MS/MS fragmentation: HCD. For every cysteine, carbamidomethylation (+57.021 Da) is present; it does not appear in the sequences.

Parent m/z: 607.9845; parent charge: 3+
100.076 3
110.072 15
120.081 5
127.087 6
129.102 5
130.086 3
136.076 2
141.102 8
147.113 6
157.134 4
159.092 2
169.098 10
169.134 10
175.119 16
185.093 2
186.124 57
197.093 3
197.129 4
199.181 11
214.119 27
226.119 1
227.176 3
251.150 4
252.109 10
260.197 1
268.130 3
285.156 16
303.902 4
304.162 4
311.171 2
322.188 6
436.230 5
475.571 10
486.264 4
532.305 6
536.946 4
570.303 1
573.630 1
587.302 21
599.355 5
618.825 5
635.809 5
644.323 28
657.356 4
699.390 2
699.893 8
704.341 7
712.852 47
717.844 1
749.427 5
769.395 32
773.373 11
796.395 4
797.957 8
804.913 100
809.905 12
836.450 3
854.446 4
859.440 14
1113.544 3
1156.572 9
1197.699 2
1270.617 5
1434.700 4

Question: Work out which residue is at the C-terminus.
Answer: The residue is arginine (R).

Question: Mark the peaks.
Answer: 110.072 is immonium H, 120.081 is immonium F, 159.092 is immonium W, 175.119 is y1, 186.124 is a2, 197.093 is b2-NH3, 214.119 is b2, 251.150 is internal-IH, 252.109 is internal-HN, 268.130 is b3-NH3, 285.156 is b3, 304.162 is y2, 322.188 is internal-AIH, 436.230 is internal-AIHN, 536.946 is y12+++, 587.302 is y8++, 635.809 is y9-NH3++, 644.323 is y9++, 704.341 is y10-NH3++, 712.852 is y10++, 769.395 is y11++, 773.373 is y5, 796.395 is y12-NH3++, 804.913 is y12++, 854.446 is y13++, 1156.572 is y8-NH3, 1270.617 is y9-NH3

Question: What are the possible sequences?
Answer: NVAIHNPFRPWWER (confidence 0.99)